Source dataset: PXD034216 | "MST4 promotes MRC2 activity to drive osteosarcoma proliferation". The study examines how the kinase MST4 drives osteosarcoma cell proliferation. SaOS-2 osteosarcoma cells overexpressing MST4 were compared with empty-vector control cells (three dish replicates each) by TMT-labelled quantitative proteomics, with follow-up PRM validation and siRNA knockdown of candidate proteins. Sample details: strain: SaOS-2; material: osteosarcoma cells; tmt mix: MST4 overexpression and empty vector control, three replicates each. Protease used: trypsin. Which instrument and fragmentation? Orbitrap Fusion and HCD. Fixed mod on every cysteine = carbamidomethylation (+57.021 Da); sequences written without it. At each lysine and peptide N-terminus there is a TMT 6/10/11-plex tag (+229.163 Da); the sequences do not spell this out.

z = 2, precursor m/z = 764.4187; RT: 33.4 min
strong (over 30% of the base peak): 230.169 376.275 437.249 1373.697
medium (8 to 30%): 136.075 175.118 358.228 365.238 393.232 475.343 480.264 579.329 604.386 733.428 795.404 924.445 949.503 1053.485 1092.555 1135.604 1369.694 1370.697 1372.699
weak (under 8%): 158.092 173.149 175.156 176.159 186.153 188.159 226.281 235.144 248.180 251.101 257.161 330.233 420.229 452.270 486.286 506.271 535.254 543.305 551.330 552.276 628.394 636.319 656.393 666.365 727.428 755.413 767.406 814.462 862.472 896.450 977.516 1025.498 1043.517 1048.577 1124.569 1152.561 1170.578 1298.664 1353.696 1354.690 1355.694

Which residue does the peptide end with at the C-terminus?
Lysine (K).

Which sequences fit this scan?
YSVSEEEVK
Reliability: 99%

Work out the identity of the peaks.
136.075: Imm-Y, 230.169: tag ion, 365.238: a1, 376.275: y1, 393.232: b1, 452.270: a2, 475.343: y2, 480.264: b2, 579.329: b3, 604.386: y3, 666.365: b4, 733.428: y4, 755.413: prec-H2O^2, 795.404: b5, 862.472: y5, 896.450: a6, 924.445: b6, 949.503: y6, 1025.498: a7, 1048.577: y7, 1053.485: b7, 1124.569: a8, 1135.604: y8, 1152.561: b8

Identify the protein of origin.
Uveal autoantigen with coiled-coil domains and ankyrin repeats (UACA, Q9BZF9), residues 1016 to 1024.

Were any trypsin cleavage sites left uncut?
No.